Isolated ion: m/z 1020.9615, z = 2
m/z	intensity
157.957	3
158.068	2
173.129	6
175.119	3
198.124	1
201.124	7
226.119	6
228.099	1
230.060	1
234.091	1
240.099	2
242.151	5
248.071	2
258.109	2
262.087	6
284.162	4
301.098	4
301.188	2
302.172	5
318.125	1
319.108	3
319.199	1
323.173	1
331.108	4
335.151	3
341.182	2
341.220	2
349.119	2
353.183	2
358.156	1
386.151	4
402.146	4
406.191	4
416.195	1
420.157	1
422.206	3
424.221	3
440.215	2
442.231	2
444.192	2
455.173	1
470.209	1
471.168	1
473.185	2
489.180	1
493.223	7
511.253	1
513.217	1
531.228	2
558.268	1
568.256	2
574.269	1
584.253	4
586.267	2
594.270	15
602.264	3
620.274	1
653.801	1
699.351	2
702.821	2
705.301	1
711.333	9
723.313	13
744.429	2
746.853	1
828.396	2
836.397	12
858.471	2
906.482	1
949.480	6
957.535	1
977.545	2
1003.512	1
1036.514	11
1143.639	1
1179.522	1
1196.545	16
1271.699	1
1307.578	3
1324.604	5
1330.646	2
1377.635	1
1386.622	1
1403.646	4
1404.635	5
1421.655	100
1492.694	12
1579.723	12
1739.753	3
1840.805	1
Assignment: SLTC[+57.0215]SAPQC[+57.0215]SLLETSAC[+57.0215]R, confident, 99%
PTMs: carbamidomethylation on C4, carbamidomethylation on C9 and carbamidomethylation on C17
Calculated mass: 2039.9074 Da
Precursor mass error: +0.5 ppm
Explained intensity: 81%
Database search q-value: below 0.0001
Precursor neutral mass: 2039.908 Da
Order not fixed by the main ion series: S1-L2
Fragment annotation:
173.129  a(2)
175.119  y(1)
198.124  internal-PQ-CO
201.124  b(2)
226.119  internal-PQ
230.060  internal-C[+57.0215]S-H2O
234.091  internal-TC[+57.0215]-CO
248.071  internal-C[+57.0215]S
262.087  internal-TC[+57.0215]
284.162  b(3)-H2O
301.098  internal-C[+57.0215]SA-H2O
302.172  b(3)
318.125  y(2)-NH3
319.108  internal-C[+57.0215]SA
331.108  internal-TC[+57.0215]S-H2O
335.151  y(2)
349.119  internal-TC[+57.0215]S
386.151  internal-PQC[+57.0215]
406.191  y(3)
420.157  internal-TC[+57.0215]SA
444.192  b(4)-H2O
473.185  internal-PQC[+57.0215]S
493.223  y(4)
531.228  b(5)-H2O
586.267  internal-PQC[+57.0215]SL
594.270  y(5)
602.264  b(6)-H2O
620.274  b(6)
653.801  y(11)-H2O 2+
699.351  internal-PQC[+57.0215]SLL
702.821  y(12)-NH3 2+
705.301  y(6)-H2O
711.333  y(12) 2+
723.313  y(6)
746.853  y(13) 2+
836.397  y(7)
949.480  y(8)
1036.514  y(9)
1179.522  y(10)-NH3
1196.545  y(10)
1307.578  y(11)-NH3
1324.604  y(11)
1403.646  y(12)-H2O
1404.635  y(12)-NH3
1421.655  y(12)
1492.694  y(13)
1579.723  y(14)
1739.753  y(15)
1840.805  y(16)

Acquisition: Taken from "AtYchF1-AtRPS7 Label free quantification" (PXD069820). The material is from Arabidopsis thaliana. Conditions of this sample: material: whole seedlings; time: 11 days old. Protein digestion was performed with trypsin. Acquired on Orbitrap Fusion Lumos with HCD.